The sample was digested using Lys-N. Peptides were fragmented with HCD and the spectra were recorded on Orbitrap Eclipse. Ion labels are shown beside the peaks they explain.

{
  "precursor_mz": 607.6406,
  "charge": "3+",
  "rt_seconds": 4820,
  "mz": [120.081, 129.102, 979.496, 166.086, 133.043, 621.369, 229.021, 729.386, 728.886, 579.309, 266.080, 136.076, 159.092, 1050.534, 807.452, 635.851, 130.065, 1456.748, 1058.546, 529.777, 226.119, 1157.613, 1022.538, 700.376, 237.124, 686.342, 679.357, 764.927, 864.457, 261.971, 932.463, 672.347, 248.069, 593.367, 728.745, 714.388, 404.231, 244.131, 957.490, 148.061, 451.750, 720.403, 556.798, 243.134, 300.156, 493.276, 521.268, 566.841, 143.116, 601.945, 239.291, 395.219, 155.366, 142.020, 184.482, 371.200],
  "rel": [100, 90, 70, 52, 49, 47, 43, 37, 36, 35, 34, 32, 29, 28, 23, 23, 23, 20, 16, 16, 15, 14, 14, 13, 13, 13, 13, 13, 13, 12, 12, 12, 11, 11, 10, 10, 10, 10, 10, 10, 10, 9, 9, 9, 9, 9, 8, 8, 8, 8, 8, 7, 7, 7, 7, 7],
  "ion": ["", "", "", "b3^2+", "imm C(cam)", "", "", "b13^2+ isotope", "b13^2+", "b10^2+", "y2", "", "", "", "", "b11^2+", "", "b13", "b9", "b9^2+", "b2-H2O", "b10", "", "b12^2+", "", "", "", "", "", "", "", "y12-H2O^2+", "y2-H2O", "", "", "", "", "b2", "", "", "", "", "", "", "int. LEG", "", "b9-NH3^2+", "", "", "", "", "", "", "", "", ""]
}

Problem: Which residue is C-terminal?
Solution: S = serine.

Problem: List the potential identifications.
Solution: {"KDSETRLVEVLEGVC[+57.0215]S": "99%"}